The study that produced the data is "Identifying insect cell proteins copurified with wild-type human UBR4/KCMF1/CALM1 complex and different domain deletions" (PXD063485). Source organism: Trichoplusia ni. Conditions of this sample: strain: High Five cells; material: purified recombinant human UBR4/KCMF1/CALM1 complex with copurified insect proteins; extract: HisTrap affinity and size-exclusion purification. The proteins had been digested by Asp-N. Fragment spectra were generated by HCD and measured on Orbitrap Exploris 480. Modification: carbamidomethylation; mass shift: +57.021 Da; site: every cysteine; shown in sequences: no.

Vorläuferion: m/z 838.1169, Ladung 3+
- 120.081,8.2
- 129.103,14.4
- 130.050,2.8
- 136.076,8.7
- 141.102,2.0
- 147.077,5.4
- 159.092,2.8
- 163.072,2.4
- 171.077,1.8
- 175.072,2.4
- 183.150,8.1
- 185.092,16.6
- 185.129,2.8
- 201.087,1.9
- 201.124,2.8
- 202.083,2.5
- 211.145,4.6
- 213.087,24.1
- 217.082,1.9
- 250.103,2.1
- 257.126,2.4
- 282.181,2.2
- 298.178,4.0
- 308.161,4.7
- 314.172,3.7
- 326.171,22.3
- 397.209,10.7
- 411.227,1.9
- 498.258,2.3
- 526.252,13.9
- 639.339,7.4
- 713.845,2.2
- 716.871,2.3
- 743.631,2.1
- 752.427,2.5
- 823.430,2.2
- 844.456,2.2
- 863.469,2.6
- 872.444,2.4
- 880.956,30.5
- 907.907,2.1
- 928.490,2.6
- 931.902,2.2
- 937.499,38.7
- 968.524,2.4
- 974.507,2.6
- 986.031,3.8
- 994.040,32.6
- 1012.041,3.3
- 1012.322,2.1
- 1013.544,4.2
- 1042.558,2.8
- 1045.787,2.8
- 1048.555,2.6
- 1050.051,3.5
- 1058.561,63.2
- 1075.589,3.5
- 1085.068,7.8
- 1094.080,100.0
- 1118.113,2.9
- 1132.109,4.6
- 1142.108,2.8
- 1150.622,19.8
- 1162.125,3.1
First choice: DLPAIELSKTSTRDESLKDSIPP (tentative, 55%) or DPLAIELSKTSTRDESLKDSIPP (doubtful, 30%) or DLPAEILSKTSTRDESLKDSIPP (doubtful, 5%)
The order of two neighbouring residues is in doubt.
Neutral mass: 2511.329 Da
Fragment ions, assuming the first:
- 120.081,8.2 ?
- 129.103,14.4 ?
- 130.050,2.8 ?
- 136.076,8.7 ?
- 141.102,2.0 ?
- 147.077,5.4 ?
- 159.092,2.8 ?
- 163.072,2.4 ?
- 171.077,1.8 ?
- 175.072,2.4 ?
- 183.150,8.1 internal LP-28
- 185.092,16.6 ?
- 185.129,2.8 internal AI
- 201.087,1.9 ?
- 201.124,2.8 a2
- 202.083,2.5 ?
- 211.145,4.6 internal LP
- 213.087,24.1 ?
- 217.082,1.9 internal ES
- 250.103,2.1 ?
- 257.126,2.4 ?
- 282.181,2.2 internal LPA
- 298.178,4.0 a3
- 308.161,4.7 b3-18
- 314.172,3.7 internal AIE
- 326.171,22.3 b3
- 397.209,10.7 b4
- 411.227,1.9 internal PAIE
- 498.258,2.3 ?
- 526.252,13.9 ?
- 639.339,7.4 b6
- 713.845,2.2 ?
- 716.871,2.3 ?
- 743.631,2.1 ?
- 752.427,2.5 b7
- 823.430,2.2 ?
- 844.456,2.2 ?
- 863.469,2.6 ?
- 872.444,2.4 b16^2
- 880.956,30.5 y16^2
- 907.907,2.1 ?
- 928.490,2.6 y17-18^2
- 931.902,2.2 ?
- 937.499,38.7 y17^2
- 968.524,2.4 ?
- 974.507,2.6 ?
- 986.031,3.8 ?
- 994.040,32.6 ?
- 1012.041,3.3 ?
- 1012.322,2.1 ?
- 1013.544,4.2 ?
- 1042.558,2.8 ?
- 1045.787,2.8 ?
- 1048.555,2.6 ?
- 1050.051,3.5 y19-17^2
- 1058.561,63.2 y19^2
- 1075.589,3.5 ?
- 1085.068,7.8 b20-18^2
- 1094.080,100.0 ?
- 1118.113,2.9 ?
- 1132.109,4.6 ?
- 1142.108,2.8 ?
- 1150.622,19.8 ?
- 1162.125,3.1 ?